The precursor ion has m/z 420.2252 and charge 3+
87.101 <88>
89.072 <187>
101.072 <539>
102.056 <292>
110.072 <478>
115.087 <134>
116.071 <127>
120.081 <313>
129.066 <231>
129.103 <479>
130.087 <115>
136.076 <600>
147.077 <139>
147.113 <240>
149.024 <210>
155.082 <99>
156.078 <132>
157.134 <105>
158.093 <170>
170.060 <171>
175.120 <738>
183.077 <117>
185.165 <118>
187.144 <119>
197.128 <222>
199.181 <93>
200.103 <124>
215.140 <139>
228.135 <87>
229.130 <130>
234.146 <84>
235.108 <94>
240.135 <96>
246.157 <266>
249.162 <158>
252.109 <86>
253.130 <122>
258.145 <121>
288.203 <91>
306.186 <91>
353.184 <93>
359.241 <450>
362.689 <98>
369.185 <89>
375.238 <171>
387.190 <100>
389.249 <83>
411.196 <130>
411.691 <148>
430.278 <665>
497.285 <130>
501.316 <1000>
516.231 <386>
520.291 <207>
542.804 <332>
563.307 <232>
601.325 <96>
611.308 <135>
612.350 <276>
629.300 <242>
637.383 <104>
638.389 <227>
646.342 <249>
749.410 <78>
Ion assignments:
y1 +R	175.12
y2 +L	288.20
y3 +T	389.25
y4 +M	520.29
y9++	542.80
y1-NH3	158.09
b4-NH3	411.20
a2	147.08
Likeliest peptide: SSPRDPVMTLR
Match confidence: 0.90
Competing matches: none close
Elemental formula: C52H91N17O17S
Error: +3.0 ppm
Cleavages seen: 5 of 10
From protein: Ankyrin repeat and LEM domain-containing protein 2 (Ankle2, Q6P1H6)
Protein positions: 518-528
Neutral mass: 1257.654 Da
Probable second peptide in the scan: KEEELQAALAR (3+, m/z 419.90): y2 246.16, b2 258.15, y3 359.24, b3 387.19, y4 430.28, y5 501.32, b4 516.23

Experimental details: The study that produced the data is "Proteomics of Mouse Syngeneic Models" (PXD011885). The sample was sourced from Mus musculus. Lysis in 100 mM sodium carbonate; 20,000 g pellet as membrane fraction solubilised in RIPA; FASP digestion with trypsin/LysC; nano-LC C18 EASY-Spray column on Q Exactive, label-free (LFQ). Experimental condition: strain: A20; tumor type: B cell lymphoma; extract: membrane-enriched fraction. The protease used was trypsin. These are HCD spectra acquired on Q Exactive.